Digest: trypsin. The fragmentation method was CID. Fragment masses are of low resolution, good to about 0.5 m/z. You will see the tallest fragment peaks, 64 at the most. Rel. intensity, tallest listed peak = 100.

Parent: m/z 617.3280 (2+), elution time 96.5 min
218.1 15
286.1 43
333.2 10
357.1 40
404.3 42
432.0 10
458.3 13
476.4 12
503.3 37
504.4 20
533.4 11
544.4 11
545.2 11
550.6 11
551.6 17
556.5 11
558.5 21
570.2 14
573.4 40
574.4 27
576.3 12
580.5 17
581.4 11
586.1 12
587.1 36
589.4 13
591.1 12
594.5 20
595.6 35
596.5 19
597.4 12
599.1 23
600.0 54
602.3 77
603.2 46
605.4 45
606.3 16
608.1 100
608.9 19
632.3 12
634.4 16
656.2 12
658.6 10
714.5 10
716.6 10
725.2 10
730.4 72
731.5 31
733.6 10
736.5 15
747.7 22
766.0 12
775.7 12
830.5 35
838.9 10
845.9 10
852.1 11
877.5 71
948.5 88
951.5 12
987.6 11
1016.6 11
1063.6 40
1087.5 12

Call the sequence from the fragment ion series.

Neutral precursor mass: 1232.641 Da, from m/z 617.3280 at charge 2+.

Series: y; read from: C-terminus; start: water plus a proton (19.018):
y2 218.1: +199.1 = possibly A + K/Q
y3 333.2: +115.1 = D
y4 404.3: +71.1 = A
y5 503.3: +99.0 = V
y6 602.3: +99.0 = V
y7 730.4: +128.1 = K/Q
y8 877.5: +147.1 = F
y9 948.5: +71.0 = A
y10 1063.6: +115.1 = D
Delta (MH+ - last y): 170.0 = L/I with the terminal +57.02

From a start of one proton (1.007), the b ions read from the N-terminal end:
b2 286.1: +285.1 = possibly E + R, or V + W
b3 357.1: +71.0 = A
b5 632.3: +275.2 = possibly C(+57.02) + D, or F + K/Q, or K/Q + M(+15.99)
b7 830.5: +198.2 = possibly P + T, or V + V
b? 1016.6: +186.1 = possibly W, or A + D, or E + G, or S + V
b? 1087.5: +70.9 = A
Step from the final b ion to the whole peptide (MH+ - H2O): 128.1 = K/Q

matched_peptide = [Carbamidomethyl]-LDAFQVVADAK; calculated_mass = 1232.640 Da. The masses do not tell L from I or K from Q, so that choice is not read from the ladders.

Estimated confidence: fairly high, 85%
Marked peaks: y2 = 218.1 | b2 = 286.1 | y3 = 333.2 | b3 = 357.1 | y4 = 404.3 | y5 = 503.3 | y6 = 602.3 | prec-H2O 2+ = 608.1 | b5 = 632.3 | y7 = 730.4 | b7 = 830.5 | y8 = 877.5 | y9 = 948.5 | b9 = 1016.6 | y10 = 1063.6 | b10 = 1087.5